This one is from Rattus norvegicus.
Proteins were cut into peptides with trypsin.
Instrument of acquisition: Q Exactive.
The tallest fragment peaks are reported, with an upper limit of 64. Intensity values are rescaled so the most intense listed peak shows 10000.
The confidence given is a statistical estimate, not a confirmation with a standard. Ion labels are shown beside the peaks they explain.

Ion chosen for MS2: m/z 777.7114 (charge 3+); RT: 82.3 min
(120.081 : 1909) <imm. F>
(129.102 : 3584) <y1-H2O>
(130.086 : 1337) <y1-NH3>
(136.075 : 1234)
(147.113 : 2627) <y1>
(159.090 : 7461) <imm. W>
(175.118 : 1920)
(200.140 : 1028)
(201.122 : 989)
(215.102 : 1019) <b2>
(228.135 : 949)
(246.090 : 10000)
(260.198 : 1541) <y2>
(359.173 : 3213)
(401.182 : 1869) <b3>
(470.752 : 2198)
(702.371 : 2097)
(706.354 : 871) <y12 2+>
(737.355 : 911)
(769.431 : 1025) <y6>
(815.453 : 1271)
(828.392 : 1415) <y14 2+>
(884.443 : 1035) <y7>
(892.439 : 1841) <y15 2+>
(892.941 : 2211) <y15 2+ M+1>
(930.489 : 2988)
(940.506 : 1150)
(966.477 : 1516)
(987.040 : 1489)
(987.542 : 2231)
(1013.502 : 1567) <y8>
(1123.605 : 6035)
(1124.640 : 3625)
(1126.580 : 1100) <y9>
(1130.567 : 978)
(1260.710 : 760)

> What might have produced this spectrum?
VDWFKDEADVLEDDRTHIK
Conf.: 0.99

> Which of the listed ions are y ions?
y1, y2, y6, y7, y8, y9, y12, y14 and y15.

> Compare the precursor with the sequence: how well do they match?
Error -2.4 ppm vs. calculated m/z 777.7132.

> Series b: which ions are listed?
b2 and b3.

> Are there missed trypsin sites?
Missed cleavage count: 2; located after K5 and R15.